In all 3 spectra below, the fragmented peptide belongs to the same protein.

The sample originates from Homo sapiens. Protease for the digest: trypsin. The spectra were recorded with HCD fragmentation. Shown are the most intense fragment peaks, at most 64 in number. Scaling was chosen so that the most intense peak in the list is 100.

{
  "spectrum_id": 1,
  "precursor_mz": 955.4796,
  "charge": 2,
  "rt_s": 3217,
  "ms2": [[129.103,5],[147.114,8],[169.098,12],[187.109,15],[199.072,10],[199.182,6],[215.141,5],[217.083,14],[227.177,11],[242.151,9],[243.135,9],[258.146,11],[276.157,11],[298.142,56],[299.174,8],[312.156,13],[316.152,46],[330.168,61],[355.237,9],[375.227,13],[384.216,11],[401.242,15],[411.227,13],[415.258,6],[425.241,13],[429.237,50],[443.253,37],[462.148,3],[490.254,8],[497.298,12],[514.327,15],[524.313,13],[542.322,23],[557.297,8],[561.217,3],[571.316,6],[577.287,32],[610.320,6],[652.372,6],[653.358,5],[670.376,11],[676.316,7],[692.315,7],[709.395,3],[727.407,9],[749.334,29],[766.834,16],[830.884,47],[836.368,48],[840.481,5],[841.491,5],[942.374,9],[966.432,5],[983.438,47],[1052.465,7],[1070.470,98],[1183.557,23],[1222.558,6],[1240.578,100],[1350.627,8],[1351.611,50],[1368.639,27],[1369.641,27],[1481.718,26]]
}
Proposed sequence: VSELLQGLSFSGDSDVEK - almost certain
Ions assigned: y1-H2O (129.103); y1 (147.114); b2-H2O (169.098); b2 (187.109); int. SE-H2O (199.072); int. LL-CO (199.182); int. EL-CO (215.141); int. SE (217.083); int. LL (227.177); int. LQ (242.151); int. EL (243.135); y2-H2O (258.146); y2 (276.157); b3-H2O (298.142); int. LQG (299.174); int. SEL-H2O (312.156); b3 (316.152); int. SEL (330.168); int. LLQ (355.237); y3 (375.227); a4 (401.242); b4-H2O (411.227); b4 (429.237); int. SELL (443.253); y4 (490.254); a5 (514.327); b5-H2O (524.313); b5 (542.322); y5 (577.287); b6-H2O (652.372); b6-NH3 (653.358); b6 (670.376); y6 (692.315); b7-H2O (709.395); b7 (727.407); y7 (749.334); y8 (836.368); b8 (840.481); y9 (983.438); y10-H2O (1052.465); y10 (1070.470); y11 (1183.557); y12-H2O (1222.558); y12 (1240.578); y13-H2O (1350.627); y13-NH3 (1351.611); y13 (1368.639); y13 13C (1369.641); y14 (1481.718)

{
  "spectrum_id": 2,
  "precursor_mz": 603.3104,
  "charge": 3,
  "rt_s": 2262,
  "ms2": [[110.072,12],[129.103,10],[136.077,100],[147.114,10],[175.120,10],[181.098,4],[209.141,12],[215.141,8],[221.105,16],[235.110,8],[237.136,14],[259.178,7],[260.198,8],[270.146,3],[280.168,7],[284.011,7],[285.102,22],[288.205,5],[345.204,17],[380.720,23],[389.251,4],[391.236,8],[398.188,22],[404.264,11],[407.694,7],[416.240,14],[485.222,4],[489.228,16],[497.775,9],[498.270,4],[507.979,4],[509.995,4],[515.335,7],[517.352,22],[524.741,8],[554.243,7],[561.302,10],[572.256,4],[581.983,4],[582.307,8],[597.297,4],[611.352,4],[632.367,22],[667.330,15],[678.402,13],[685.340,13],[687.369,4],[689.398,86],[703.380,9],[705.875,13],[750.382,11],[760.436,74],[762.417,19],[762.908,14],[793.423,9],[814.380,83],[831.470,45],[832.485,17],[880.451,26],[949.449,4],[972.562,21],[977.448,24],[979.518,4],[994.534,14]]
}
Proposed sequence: M[Oxidation]HISSLEYAAGDITRK - almost certain
Ions assigned: imm(H) (110.072); y1-H2O (129.103); imm(Y) (136.077); y1 (147.114); int. IT (215.141); b2-CH4SO (221.105); int. YA (235.110); y4++ (259.178); b2 (285.102); y6++ (345.204); y7++ (380.720); b3 (398.188); y3 (404.264); b7++ (407.694); y8++ (416.240); b4 (485.222); b8++ (489.228); y9++ (497.775); y4 (517.352); b9++ (524.741); b5-H2O (554.243); b5 (572.256); prec-H2O+++ (597.297); y5 (632.367); b6-H2O (667.330); b6 (685.340); y6 (689.398); y13++ (705.875); b7-CH4SO (750.382); y7 (760.436); y14++ (762.417); b7 (814.380); y8 (831.470); a8 (949.449); b8 (977.448); y9 (994.534)

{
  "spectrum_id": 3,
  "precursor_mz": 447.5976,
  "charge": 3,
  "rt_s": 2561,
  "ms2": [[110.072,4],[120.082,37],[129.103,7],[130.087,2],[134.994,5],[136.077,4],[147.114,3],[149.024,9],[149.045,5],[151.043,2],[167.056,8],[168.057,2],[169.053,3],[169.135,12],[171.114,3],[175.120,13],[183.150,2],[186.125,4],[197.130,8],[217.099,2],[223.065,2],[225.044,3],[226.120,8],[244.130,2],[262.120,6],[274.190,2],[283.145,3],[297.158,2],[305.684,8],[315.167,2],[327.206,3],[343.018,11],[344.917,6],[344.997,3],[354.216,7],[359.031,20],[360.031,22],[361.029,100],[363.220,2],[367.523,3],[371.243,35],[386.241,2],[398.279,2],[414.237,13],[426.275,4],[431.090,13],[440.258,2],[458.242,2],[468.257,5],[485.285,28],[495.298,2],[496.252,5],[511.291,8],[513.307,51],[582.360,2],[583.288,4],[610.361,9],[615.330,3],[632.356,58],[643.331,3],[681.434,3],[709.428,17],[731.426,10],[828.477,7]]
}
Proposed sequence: DKAVVPVFNPVR - almost certain
Ions assigned: imm(F) (120.082); int. VP-CO (169.135); int. AV (171.114); y1 (175.120); y3++ (186.125); int. VP (197.130); b2-H2O (226.120); b2 (244.130); int. FN (262.120); y2 (274.190); b3-H2O (297.158); b6++ (305.684); b3 (315.167); y3-NH3 (354.216); y3 (371.243); a4 (386.241); int. KAVV (398.279); b4 (414.237); int. PVFN (458.242); y4-NH3 (468.257); y4 (485.285); b5-H2O (495.298); b5 (513.307); b6 (610.361); y5-NH3 (615.330); y5 (632.356); a7 (681.434); b7 (709.428); y6 (731.426); y7 (828.477)

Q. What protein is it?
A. PiggyBac transposable element-derived protein 1 (PGBD1, Q96JS3).

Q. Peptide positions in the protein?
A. DKAVVPVFNPVR (201-212), MHISSLEYAAGDITRK (326-341), VSELLQGLSFSGDSDVEK (350-367).

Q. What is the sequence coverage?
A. 6% of the sequence (46 out of 809 residues).